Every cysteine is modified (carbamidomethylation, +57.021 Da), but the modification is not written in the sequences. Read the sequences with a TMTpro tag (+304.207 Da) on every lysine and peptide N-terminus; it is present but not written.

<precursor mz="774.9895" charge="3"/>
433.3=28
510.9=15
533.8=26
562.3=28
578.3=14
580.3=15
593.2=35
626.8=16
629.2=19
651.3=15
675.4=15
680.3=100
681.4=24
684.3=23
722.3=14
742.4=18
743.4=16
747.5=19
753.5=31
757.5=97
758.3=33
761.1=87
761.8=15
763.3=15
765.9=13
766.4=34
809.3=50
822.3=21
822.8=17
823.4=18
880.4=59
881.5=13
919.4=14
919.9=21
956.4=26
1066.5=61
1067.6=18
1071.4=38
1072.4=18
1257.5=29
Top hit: QM(ox)ADGGWGEDFESCEER - confident, 99%
PTMs: oxidation on M2; Formula: C89[13C]7H140N24[15N]2O37S2; Theoretical neutral mass: 2321.9490 Da; Share of listed intensity explained: 62%; Bonds covered: 10 of 16; Order not shown by the fragments: Q1-M2, G8-E9, C14-R17
Interpreted peaks:
mz,ion
680.3,y5
1066.5,b7
880.4,b6
809.3,y6
1071.4,y8
593.2,y4
766.4,b4
1257.5,y10
562.3,b8++ or b2-H2O
433.3,y3 or b1
533.8,b7++
956.4,y7
681.4,y5 isotope
684.3,b10++
822.3,b12++
629.2,y10++
1067.6,b7 isotope
1072.4,y8 isotope
626.8,b9++
651.3,b3
675.4,b10-H2O++
580.3,b2
722.3,y11++
881.5,b6 isotope

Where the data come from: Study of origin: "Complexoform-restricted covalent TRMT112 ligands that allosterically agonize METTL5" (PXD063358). The origin of the sample is Homo sapiens. Chemical proteomic (activity-based protein profiling) study of bicyclopyrrolidine acrylamide stereoprobes to find proteins they engage stereoselectively in human cancer cells, leading to a TRMT112 ligand that acts only in the METTL5 complex. These runs are fractions of one TMT multiplex from protein-directed ABPP in Ramos cells pretreated with non-alkyne competitors or DMSO and then with stereomatched alkyne probes. Digested with trypsin. The fragmentation method was CID. MS2 resolution: low (0.5 m/z tolerance).